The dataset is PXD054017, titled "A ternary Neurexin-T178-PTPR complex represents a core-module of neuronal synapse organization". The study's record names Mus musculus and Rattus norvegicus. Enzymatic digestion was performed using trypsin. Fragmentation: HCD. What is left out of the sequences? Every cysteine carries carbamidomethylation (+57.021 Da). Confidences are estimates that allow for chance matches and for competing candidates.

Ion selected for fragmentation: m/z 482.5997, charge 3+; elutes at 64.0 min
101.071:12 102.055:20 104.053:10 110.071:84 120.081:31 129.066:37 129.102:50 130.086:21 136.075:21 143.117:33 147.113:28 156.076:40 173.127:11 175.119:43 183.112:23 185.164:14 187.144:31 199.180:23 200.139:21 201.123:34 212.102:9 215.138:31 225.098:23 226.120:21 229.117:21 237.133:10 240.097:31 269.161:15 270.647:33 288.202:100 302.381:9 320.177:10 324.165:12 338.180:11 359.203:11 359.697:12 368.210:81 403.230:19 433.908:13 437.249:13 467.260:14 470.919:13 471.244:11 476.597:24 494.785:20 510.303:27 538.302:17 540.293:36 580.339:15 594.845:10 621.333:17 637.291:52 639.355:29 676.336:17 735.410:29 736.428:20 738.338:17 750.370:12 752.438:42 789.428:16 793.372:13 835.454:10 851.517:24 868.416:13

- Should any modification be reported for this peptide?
  No modifications to list.

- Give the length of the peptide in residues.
  Number of residues: 12.

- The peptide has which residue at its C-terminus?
  R (arginine).

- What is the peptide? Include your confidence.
  EQLSHVLVHDIR
How sure: 99%

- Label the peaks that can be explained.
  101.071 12 immonium Q
102.055 20 a1
104.053 10 ?
110.071 84 immonium H
120.081 31 ?
129.066 37 ?
129.102 50 ?
130.086 21 ?
136.075 21 ?
143.117 33 ?
147.113 28 ?
156.076 40 ?
173.127 11 int(LS-CO)
175.119 43 y1
183.112 23 int(LS-H2O)
185.164 14 ?
187.144 31 ?
199.180 23 ?
200.139 21 ?
201.123 34 int(LS)
212.102 9 ?
215.138 31 ?
225.098 23 int(SH)
226.120 21 ?
229.117 21 int(DI)
237.133 10 int(HV)
240.097 31 b2-H2O
269.161 15 ?
270.647 33 y4++
288.202 100 y2
302.381 9 ?
320.177 10 int(LSH-H2O)
324.165 12 int(SHV)
338.180 11 int(LSH)
359.203 11 y9+++
359.697 12 ?
368.210 81 y6-NH3++
403.230 19 y3
433.908 13 ?
437.249 13 int(LSHV)
467.260 14 ?
470.919 13 ?
471.244 11 ?
476.597 24 p-H2O+++
494.785 20 y8++
510.303 27 ?
538.302 17 y9++
540.293 36 y4
580.339 15 ?
594.845 10 y10++
621.333 17 ?
637.291 52 ?
639.355 29 y5
676.336 17 b6-H2O
735.410 29 y6-NH3
736.428 20 ?
738.338 17 ?
750.370 12 ?
752.438 42 y6
789.428 16 b7-H2O
793.372 13 ?
835.454 10 ?
851.517 24 ?
868.416 13 ?